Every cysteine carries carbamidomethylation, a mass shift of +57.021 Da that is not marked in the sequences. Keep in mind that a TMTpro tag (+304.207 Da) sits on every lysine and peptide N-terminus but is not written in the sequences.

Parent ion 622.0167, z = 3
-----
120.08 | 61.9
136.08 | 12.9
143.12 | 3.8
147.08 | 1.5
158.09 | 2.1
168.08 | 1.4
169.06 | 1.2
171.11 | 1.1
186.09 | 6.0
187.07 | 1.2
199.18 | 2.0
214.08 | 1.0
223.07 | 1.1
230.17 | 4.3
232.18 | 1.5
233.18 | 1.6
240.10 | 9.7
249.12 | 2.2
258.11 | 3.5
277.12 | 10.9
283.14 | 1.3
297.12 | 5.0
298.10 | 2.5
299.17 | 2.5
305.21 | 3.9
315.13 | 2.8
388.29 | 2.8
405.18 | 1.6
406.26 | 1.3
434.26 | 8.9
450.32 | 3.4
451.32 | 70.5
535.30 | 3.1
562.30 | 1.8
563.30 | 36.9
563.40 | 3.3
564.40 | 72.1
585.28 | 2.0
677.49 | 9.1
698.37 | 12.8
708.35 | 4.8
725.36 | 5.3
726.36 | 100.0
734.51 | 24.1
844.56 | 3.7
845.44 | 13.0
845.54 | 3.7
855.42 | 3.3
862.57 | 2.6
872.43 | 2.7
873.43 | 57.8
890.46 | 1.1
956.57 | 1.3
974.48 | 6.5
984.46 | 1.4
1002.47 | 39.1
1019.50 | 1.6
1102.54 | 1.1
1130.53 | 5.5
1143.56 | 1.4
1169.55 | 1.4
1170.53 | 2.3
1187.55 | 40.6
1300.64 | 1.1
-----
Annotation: 726.36 b3, 564.40 y2, 451.32 y1, 120.08 imm. F, 873.43 b4, 1187.55 b7, 1002.47 b5, 563.30 b2, 734.51 y4, 845.44 a4, 136.08 imm. Y, 698.37 a3, 277.12 internal-FE, 240.10 internal-EQ-H2O, 677.49 y3, 434.26 b1, 974.48 a5, 186.09 internal-QG, 1130.53 b6, 297.12 internal-EQG-H2O, 708.35 b3-H2O, 305.21 cleaved tag, 143.12 internal-GL-CO, 845.54 y5-NH3, 258.11 internal-EQ, 855.42 b4-H2O, 535.30 a2, 315.13 internal-EQG, 862.57 y5, 299.17 internal-QGL, 1170.53 b7-NH3, 249.12 internal-FE-CO, 158.09 internal-QG-CO, 405.18 internal-FEQ, 1169.55 b7-H2O, 984.46 b5-H2O, 406.26 a1, 1102.54 a6, 171.11 internal-GL, 1300.64 b8
Call: EEYFEQGLLK (99%)
PTMs: only the fixed ones
Molecular formula: C74[13C]14H136N14[15N]4O25
Calculated monoisotopic mass: 1863.0275 Da
Mass error: +0.4 ppm
Cleavages seen: 9 of 9
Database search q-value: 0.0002
Source protein: Receptor-type tyrosine-protein phosphatase zeta (Ptprz1, Q62656)
Organism: Rattus norvegicus
Precursor neutral mass: 1863.028 Da

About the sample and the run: Sample from Rattus norvegicus. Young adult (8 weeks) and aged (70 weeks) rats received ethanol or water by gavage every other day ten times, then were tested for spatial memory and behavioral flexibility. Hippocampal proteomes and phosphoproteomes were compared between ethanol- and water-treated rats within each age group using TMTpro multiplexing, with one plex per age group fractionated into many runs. Sample conditions: material: hippocampus; time: young adult (8 weeks old at start); tmt mix: ethanol gavage and water gavage rats; fraction: 22. Proteins were cut into peptides with trypsin. Mass spectrometer: Q Exactive HF.